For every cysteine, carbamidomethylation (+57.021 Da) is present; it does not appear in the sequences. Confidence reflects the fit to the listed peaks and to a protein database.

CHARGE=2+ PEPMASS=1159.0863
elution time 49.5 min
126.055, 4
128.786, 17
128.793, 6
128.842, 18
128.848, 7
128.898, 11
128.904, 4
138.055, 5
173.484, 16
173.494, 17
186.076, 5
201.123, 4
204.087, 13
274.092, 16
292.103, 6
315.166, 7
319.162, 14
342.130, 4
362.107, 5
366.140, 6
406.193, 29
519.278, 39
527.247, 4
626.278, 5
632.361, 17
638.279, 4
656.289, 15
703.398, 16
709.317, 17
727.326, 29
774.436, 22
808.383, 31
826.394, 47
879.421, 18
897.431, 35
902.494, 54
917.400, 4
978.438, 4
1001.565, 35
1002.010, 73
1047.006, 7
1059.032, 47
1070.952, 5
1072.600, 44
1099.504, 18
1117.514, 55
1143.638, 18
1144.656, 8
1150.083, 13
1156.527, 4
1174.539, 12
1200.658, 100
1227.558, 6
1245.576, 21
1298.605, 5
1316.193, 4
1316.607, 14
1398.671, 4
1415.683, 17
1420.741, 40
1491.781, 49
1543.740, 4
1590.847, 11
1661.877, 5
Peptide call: no peptide assigned

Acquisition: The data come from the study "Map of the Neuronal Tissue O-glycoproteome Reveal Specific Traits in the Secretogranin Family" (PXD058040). The biological source of the sample is Homo sapiens. Recorded for this sample: strain: SH-SY5Y; material: conditioned culture medium (secretome); genotype: wild type; medium: serum-free RPMI. Proteins were proteolysed with trypsin. For these measurements the instrument was Orbitrap Fusion and fragmentation was done by HCD.